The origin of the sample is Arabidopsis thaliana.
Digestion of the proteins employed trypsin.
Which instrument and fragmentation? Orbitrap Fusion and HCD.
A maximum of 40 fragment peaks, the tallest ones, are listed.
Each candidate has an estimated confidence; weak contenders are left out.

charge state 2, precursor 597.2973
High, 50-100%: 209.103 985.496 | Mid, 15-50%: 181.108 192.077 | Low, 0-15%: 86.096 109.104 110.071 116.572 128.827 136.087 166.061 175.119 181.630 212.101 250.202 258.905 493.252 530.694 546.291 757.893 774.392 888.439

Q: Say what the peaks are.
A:
175.119: y1
546.291: y4
774.392: y6
888.439: y7
985.496: y8
493.252: y8(2+)
209.103: b2
181.108: a2
212.101: internal-PN
86.096: imm. L/I
110.071: imm. H

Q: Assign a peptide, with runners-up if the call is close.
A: AHPNLDEIER
Certainty: confident
Competing matches: none in contention

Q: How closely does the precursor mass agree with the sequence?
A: Expected m/z 597.2991; deviation -3.0 ppm.

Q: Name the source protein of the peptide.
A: Root phototropism protein 2 (RPT2, Q682S0), residues 419 to 428; it is shared, with other genes numbering 4.